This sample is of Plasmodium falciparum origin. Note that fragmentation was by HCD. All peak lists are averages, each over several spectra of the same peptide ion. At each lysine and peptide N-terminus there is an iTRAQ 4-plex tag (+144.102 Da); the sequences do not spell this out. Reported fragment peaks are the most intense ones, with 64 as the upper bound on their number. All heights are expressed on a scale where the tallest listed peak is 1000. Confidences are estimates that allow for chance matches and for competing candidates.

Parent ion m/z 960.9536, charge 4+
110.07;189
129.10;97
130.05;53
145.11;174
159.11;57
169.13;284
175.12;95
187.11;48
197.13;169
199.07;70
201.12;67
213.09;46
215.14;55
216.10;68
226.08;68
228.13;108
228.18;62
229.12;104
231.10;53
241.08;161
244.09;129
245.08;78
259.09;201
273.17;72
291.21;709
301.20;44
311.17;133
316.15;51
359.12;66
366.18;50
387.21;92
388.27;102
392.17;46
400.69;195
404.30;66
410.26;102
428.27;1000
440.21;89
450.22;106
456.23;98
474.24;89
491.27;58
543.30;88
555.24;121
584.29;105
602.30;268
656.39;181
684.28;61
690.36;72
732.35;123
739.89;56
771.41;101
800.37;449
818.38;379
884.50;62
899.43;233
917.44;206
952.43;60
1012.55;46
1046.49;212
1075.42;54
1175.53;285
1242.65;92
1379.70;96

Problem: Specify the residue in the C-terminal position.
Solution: Lysine, symbol K.

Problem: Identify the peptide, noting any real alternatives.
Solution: QNSQESVEEIPVNEDEFEDVHTEQLDLDHK
Match confidence: firm, 99%

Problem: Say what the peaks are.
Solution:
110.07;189 Imm-H
129.10;97 ?
130.05;53 ?
145.11;174 tag ion
159.11;57 internal SV-CO
169.13;284 internal PV-CO
175.12;95 ?
187.11;48 internal SV
197.13;169 internal PV
199.07;70 ?
201.12;67 internal VE-CO
213.09;46 internal TE-H2O
215.14;55 ?
216.10;68 internal SQ
226.08;68 internal NE-H2O
228.13;108 ?
228.18;62 ?
229.12;104 internal VE
231.10;53 internal TE
241.08;161 internal EE-H2O
244.09;129 internal NE
245.08;78 internal ED
259.09;201 internal EE
273.17;72 b1
291.21;709 y1
301.20;44 ?
311.17;133 internal PVN
316.15;51 internal ESV
359.12;66 internal NED
366.18;50 internal LDH
387.21;92 b2
388.27;102 ?
392.17;46 ?
400.69;195 ?
404.30;66 ?
410.26;102 y2-H2O
428.27;1000 y2
440.21;89 internal PVNE
450.22;106 ?
456.23;98 b3-H2O
474.24;89 b3
491.27;58 ?
543.30;88 y3
555.24;121 internal PVNED
584.29;105 b4-H2O
602.30;268 b4
656.39;181 y4
684.28;61 internal PVNEDE
690.36;72 y10++
732.35;123 ?
739.89;56 y11++
771.41;101 y5
800.37;449 b6-H2O
818.38;379 b6
884.50;62 y6
899.43;233 b7-H2O
917.44;206 b7
952.43;60 ?
1012.55;46 y7
1046.49;212 b8
1075.42;54 ?
1175.53;285 b9
1242.65;92 y9
1379.70;96 y10